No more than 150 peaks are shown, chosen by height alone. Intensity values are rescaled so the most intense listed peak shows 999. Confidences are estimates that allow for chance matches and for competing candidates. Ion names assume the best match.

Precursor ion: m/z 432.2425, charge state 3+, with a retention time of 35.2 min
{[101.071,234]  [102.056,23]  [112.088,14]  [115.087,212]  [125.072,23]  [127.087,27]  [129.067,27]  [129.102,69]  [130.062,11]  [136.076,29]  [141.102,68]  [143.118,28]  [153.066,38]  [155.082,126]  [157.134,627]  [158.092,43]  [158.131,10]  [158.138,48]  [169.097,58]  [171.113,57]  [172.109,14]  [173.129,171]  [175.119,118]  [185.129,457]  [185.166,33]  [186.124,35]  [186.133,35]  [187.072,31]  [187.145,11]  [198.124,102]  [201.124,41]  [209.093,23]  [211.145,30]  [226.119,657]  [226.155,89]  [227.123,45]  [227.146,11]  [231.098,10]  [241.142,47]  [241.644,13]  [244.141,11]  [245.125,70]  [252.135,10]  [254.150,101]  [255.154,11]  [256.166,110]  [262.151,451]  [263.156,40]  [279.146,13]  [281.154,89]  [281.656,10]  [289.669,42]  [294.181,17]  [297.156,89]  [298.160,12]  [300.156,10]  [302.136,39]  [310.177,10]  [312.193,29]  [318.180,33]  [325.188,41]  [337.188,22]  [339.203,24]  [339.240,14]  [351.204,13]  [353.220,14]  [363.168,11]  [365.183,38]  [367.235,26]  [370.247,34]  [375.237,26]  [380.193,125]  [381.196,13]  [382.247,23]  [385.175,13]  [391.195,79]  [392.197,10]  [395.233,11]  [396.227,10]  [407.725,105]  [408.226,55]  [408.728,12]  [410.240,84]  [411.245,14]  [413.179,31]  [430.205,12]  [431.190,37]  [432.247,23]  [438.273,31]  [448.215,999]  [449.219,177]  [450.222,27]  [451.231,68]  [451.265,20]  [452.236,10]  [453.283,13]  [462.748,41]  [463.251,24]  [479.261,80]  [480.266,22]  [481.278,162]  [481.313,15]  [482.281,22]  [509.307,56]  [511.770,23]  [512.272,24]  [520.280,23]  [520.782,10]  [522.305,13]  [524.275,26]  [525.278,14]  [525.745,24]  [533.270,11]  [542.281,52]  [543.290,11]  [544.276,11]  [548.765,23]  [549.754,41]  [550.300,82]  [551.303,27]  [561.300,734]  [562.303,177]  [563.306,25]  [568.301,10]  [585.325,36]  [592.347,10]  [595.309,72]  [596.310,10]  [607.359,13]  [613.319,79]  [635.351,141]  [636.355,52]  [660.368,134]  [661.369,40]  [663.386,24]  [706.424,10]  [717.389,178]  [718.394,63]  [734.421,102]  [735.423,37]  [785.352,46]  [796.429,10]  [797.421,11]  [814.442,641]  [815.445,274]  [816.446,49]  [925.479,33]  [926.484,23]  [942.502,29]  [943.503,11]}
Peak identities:
101.071 → imm(Q)
102.056 → imm(E)
112.088 → imm(R-NH3)
127.087 → internal PG-CO
141.102 → internal AP-CO
143.118 → internal LG-CO
155.082 → internal PG
157.134 → a2
158.092 → y1-NH3
158.138 → a2 M+1
169.097 → internal AP
171.113 → internal LG
175.119 → y1
185.129 → b2
186.133 → b2 M+1
187.072 → internal GE
198.124 → internal PQ-CO
226.119 → internal PQ
227.123 → internal PQ M+1
244.141 → y2-H2O
245.125 → y2-NH3
254.150 → internal PGV
255.154 → internal PGV M+1
256.166 → b3
262.151 → y2
263.156 → y2 M+1
281.154 → y5++
281.656 → y5++ M+1
297.156 → internal APQ
298.160 → internal APQ M+1
300.156 → internal LGE
353.220 → b4
367.235 → internal PGVL
380.193 → internal PQPG
381.196 → internal PQPG M+1
391.195 → y3
392.197 → y3 M+1
407.725 → y8++
408.226 → y8++ M+1
408.728 → y8++ M+2
410.240 → internal LAPQ
411.245 → internal LAPQ M+1
430.205 → y4-H2O
448.215 → y4
449.219 → y4 M+1
450.222 → y4 M+2
453.283 → a5
462.748 → y9-H2O++
463.251 → y9-H2O++ M+1
479.261 → internal PQPGV
480.266 → internal PQPGV M+1
481.278 → b5
482.281 → b5 M+1
511.770 → y10-NH3++
512.272 → y10-NH3++ M+1
520.280 → y10++
520.782 → y10++ M+1
544.276 → y5-NH3
561.300 → y5
562.303 → y5 M+1
563.306 → y5 M+2
592.347 → internal PQPGVL
607.359 → a7
635.351 → b7
636.355 → b7 M+1
660.368 → y6
661.369 → y6 M+1
706.424 → a8
717.389 → y7
718.394 → y7 M+1
734.421 → b8
735.423 → b8 M+1
796.429 → y8-H2O
797.421 → y8-NH3
814.442 → y8
815.445 → y8 M+1
816.446 → y8 M+2
925.479 → y9-NH3
926.484 → y9-NH3 M+1
942.502 → y9
943.503 → y9 M+1
Plausible peptides:
1. ALAPQPGVLGESR	99%
Modifications: none
Molecular formula: C56H95N17O18
Theoretical neutral mass: 1293.7041 Da
Mass error: +1.2 ppm
Matched intensity: 79%
Bond coverage: 11 of 12

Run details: The sample material stems from Synechocystis sp. PCC 6803 substr. GT-I. Recorded for this sample: strain: PCC 6803 substrain GT-I; material: cells; medium: BG-11; setting: turbidostat photobioreactor, artificial day-night light regime, 7% CO2. Protein digestion was performed with trypsin. Measured on Q Exactive HF (HCD).